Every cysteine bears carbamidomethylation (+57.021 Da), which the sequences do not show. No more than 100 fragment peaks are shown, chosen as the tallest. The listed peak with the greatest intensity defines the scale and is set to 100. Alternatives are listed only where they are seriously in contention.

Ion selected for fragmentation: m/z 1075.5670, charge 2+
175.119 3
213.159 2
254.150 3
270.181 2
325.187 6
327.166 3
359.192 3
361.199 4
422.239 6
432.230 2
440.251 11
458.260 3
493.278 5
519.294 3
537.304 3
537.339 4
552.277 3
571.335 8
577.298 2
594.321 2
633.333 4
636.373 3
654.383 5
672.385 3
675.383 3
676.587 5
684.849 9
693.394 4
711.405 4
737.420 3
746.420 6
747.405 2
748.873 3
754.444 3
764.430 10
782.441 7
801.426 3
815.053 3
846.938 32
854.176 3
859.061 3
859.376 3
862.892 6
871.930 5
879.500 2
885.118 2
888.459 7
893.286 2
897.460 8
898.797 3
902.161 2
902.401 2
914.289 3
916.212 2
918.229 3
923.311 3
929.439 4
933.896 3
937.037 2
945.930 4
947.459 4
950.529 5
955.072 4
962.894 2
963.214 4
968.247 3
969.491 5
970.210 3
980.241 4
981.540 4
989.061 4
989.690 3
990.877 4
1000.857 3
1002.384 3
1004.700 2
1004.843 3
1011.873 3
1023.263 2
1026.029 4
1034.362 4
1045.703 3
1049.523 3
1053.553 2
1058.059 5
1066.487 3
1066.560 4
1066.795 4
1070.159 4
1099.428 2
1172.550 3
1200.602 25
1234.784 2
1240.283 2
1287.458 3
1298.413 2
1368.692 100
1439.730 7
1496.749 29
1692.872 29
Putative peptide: VLGSTPVGAPAPSGASETPLWR 0.99
Modified residues: none | Formula: C96H152N26O30 | Theoretical neutral mass: 2149.1168 Da | Intensity explained: 65% | Bond coverage: 16 of 21 | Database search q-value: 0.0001 | Protein match: PCI domain-containing protein (TGME49_292220, S8G8Q2) | Order not shown by the fragments: P6-V7, P12-A15, P19-L20
Ion assignments: 175.119 y1 | 361.199 y2 | 571.335 y4 | 672.385 y5 | 801.426 y6 | 888.459 y7 | 1200.602 y11 | 1368.692 y13 | 684.849 y13++ | 1439.730 y14 | 1496.749 y15 | 748.873 y15++ | 1692.872 y17 | 846.938 y17++ | 897.460 y18++ | 969.491 y20++ | 1026.029 y21++ | 213.159 b2 | 270.181 b3 | 458.260 b5 | 654.383 b7 | 711.405 b8 | 782.441 b9 | 879.500 b10 | 950.529 b11 | 440.251 b5-H2O | 537.304 b6-H2O | 636.373 b7-H2O | 693.394 b8-H2O | 764.430 b9-H2O | 754.444 a9 | 1066.560 prec-H2O++ | 254.150 int PVG | 325.187 int PVGA | 359.192 int LGST | 422.239 int PVGAP | 493.278 int PVGAPA

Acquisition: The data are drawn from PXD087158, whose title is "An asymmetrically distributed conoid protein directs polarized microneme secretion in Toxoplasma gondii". Sample organism: Toxoplasma gondii ME49. Proximity-labelling proteomics in Toxoplasma gondii to map protein neighbourhoods of the inner conoid. CF5-TurboID samples were compared with cytosolic TurboID controls, and N- and C-terminal ICAT TurboID fusions were compared with matching controls, with two to three biological replicates each. Sample conditions: extract: streptavidin enrichment of biotinylated proteins, in-gel tryptic digest. Digestion: trypsin.